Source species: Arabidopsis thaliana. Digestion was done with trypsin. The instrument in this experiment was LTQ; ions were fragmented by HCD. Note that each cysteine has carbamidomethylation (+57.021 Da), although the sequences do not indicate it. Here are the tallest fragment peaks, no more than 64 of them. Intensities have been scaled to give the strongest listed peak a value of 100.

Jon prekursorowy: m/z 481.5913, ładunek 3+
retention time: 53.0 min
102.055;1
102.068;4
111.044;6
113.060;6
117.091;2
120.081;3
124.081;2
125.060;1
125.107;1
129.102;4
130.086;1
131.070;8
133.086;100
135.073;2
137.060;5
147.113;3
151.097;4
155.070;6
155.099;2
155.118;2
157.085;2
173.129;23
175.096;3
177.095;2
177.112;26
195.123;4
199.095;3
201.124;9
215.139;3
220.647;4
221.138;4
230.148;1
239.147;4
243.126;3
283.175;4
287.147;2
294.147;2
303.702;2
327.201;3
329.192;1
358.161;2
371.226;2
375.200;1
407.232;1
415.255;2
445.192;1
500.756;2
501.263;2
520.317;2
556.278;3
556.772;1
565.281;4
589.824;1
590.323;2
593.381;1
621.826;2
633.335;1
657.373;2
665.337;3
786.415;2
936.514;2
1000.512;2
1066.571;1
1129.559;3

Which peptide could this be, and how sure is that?
LSIEDVEHLLM(ox)K
Certainty: 99%

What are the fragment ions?
* 102.06 = imm. E
* 129.10 = y1-H2O
* 130.09 = y1-NH3
* 147.11 = y1
* 173.13 = a2
* 201.12 = b2
* 230.15 = y2-CH4SO
* 294.15 = y2
* 329.19 = y5 2+
* 358.16 = int. IED
* 407.23 = y3
* 445.19 = int. SIED
* 500.76 = y8 2+
* 520.32 = y4
* 556.28 = y9-H2O 2+
* 556.77 = y9-NH3 2+
* 565.28 = y9 2+
* 589.82 = y10-CH4SO 2+
* 590.32 = y10-CH4SO 2+ 13C
* 593.38 = y5-CH4SO
* 621.83 = y10 2+
* 657.37 = y5
* 665.34 = y11 2+
* 786.42 = y6
* 936.51 = y8-CH4SO
* 1000.51 = y8
* 1129.56 = y9

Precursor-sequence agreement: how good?
Calculated m/z: 481.5902; error: +2.4 ppm.

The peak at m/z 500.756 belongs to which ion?
For m/z 500.756, the assignment is y8 2+: the last 8 residues (DVEHLLMK), charge 2+.

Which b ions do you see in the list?
b2.

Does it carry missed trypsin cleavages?
None.